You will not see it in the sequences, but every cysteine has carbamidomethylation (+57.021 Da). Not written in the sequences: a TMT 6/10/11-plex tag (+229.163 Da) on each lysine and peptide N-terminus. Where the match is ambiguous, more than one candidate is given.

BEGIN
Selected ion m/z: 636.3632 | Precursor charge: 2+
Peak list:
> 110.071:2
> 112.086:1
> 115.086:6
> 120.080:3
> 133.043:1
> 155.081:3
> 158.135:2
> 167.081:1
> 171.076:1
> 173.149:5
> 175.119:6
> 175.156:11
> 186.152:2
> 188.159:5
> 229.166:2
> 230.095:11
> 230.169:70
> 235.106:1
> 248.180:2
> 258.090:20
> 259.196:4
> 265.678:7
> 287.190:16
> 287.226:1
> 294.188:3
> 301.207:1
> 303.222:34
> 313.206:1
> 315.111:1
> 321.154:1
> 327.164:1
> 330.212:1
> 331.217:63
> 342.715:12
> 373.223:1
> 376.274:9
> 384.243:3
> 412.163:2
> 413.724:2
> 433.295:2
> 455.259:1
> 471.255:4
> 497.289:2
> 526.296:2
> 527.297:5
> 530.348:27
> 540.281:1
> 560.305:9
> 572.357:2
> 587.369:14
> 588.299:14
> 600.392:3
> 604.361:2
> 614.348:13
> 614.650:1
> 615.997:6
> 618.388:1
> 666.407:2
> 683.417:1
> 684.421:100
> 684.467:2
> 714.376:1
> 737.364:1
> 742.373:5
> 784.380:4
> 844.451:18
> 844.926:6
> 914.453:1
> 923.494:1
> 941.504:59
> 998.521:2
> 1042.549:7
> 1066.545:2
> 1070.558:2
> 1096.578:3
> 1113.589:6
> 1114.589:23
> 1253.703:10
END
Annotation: 376.274 [y1]; 433.295 [y2]; 530.348 [y3]; 587.369 [y4]; 294.188 [y4^2]; 684.421 [y5]; 342.715 [y5^2]; 844.451 [y6]; 941.504 [y7]; 471.255 [y7^2]; 331.217 [b1]; 588.299 [b3]; 742.373 [b5]; 303.222 [a1]; 560.305 [a3]; 714.376 [a5]; 155.081 [internal PG]; 230.095 [internal PC-CO]; 258.090 [internal PC]; 315.111 [internal CPG]; 412.163 [internal PCPG]; 133.043 [imm C(cam)]; 230.169 [tag ion]
Peptide call: TPCPGPGK [0.99]
Calculated monoisotopic mass: 1270.7109 Da; Mass error: +0.7 ppm; Cleavages seen: 7 of 7; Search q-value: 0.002; Precursor neutral mass: 1270.712 Da

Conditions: The sample material stems from Nematostella vectensis. Conditions of this sample: material: decellularized mesoglea (extracellular matrix). Digestion of the proteins employed trypsin. For these measurements the instrument was Q Exactive.